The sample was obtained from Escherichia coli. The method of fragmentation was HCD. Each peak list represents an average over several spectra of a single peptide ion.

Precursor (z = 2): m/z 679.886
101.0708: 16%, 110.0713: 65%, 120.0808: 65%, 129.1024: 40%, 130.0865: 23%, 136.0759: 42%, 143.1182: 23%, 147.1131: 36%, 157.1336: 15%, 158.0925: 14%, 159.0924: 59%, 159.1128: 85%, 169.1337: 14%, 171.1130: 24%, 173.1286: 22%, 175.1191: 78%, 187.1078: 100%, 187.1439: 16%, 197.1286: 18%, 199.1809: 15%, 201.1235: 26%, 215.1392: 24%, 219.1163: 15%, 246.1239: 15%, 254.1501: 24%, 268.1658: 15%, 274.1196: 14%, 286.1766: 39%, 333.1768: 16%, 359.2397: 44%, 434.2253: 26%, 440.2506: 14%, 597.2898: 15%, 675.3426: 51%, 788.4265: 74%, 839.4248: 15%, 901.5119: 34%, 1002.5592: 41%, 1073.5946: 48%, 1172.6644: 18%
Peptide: SVVATILSNDALR (very high)
Modified residues: none
Formula: C58H103N17O20
Matched intensity: 60%
Bonds covered: 8 of 12
Protein: Aspartate aminotransferase (aspC, P00509)
Species: Escherichia coli
Residues the ladder does not order: S1-V2, S8-D10, A11-L12
Explained peaks:
- int(VA-CO), 143.1182
- y1-NH3+, 158.0925
- a2+, 159.1128
- int(VA), 171.1130
- int(LS-CO), 173.1286
- y1+, 175.1191
- b2+, 187.1078
- int(TI-CO), 187.1439
- int(TI-H2O), 197.1286
- int(LS), 201.1235
- int(TI), 215.1392
- b3-H2O+, 268.1658
- b3+, 286.1766
- y3+, 359.2397
- b5-H2O+, 440.2506
- y6+, 675.3426
- y7+, 788.4265
- y8+, 901.5119
- y9+, 1002.5592
- y10+, 1073.5946
- y11+, 1172.6644